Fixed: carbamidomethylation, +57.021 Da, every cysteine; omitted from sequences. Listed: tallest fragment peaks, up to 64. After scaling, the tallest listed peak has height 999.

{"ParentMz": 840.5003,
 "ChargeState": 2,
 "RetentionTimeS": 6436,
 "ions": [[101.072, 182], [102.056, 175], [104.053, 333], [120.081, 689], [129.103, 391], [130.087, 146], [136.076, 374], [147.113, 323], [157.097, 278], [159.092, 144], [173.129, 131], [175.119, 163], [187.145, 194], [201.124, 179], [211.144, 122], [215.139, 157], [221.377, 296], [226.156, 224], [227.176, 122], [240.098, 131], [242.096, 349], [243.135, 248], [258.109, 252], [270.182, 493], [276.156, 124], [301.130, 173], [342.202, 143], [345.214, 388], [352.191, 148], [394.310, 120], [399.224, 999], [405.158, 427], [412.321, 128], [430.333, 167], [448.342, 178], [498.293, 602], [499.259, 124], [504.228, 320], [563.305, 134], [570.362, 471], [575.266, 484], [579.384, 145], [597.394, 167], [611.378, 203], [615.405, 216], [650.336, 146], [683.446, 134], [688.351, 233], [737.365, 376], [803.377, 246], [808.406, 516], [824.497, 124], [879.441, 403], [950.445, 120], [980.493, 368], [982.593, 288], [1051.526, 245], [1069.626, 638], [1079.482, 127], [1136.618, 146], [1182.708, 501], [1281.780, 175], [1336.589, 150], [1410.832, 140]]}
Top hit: (carb)-LLEVLSGEILPKPTK (very strong)
Molecular formula: C77H134N18O23; Calculated mass: 1678.9869 Da; Mass error: -0.5 ppm; Share of listed intensity explained: 38%; Bonds covered: 10 of 14; Protein: Spectrin beta chain, non-erythrocytic 2 (SPTBN2, O15020); Position in protein: 94-108; Organism: Homo sapiens; Order not shown by the fragments: G7-I9, P11-K12, P13-T14
Peak identities:
b(3) 399.224
y(10) 1069.626
b(4) 498.293
y(11) 1182.708
b(2) 270.182
y(5) 570.362
a(1) 129.103
y(3) 345.214
y(1) 147.113
y(9) 982.593
b(1) 157.097
b(5) 611.378
imm. E 102.056
y(12) 1281.780
y(1)-NH3 130.087
internal LEV 342.202
y(13) 1410.832
y(6) 683.446

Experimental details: Origin (species): Homo sapiens. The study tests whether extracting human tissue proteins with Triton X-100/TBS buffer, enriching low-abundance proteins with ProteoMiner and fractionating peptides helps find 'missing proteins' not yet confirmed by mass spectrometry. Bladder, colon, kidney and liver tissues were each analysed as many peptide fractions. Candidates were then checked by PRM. The sample: material: kidney tissue; method: LC-MS/MS, Q Exactive HF. The protease used was trypsin. Frag. method: HCD.